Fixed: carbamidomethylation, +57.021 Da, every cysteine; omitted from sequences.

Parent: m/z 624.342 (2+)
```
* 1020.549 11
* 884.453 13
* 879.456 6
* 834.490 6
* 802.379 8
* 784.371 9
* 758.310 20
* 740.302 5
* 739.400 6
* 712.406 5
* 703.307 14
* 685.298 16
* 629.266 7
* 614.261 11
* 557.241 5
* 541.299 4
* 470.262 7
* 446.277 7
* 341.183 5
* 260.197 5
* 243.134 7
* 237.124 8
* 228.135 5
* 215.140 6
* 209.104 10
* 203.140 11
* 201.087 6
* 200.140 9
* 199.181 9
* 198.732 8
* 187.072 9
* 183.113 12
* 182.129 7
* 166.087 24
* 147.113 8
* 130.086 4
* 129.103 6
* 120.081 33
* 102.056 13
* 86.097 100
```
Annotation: 86.097 Imm-L/I, 102.056 Imm-E, 120.081 Imm-F, 129.103 y1-H2O, 130.086 y1-NH3, 147.113 y1, 187.072 int(GE), 200.140 a2, 228.135 b2, 260.197 y2, 446.277 y3, 834.490 y6, 1020.549 y8
Possible sequences:
  QVGEFIQWLK [99%]
Mods: none; Molecular formula: C60H90N14O15; Theoretical neutral mass: 1246.6710 Da; Matched intensity: 47%; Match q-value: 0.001; Measured neutral mass: 1246.669 Da; Residues the ladder does not order: Q1-V2, G3-E4, F5-Q7
Another precursor seems to contribute: AHASFDEPMGDFASFLK, 3+, precursor 623.95. Ions: 209.104 b2, 629.266 b6, 712.406 y6, 758.310 b7, 884.453 y8

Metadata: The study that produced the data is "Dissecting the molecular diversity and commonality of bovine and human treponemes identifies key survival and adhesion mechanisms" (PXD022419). The sample: organism: Treponema phagedenis; material: cell pellet. enzyme=trypsin. For these measurements the instrument was Q Exactive.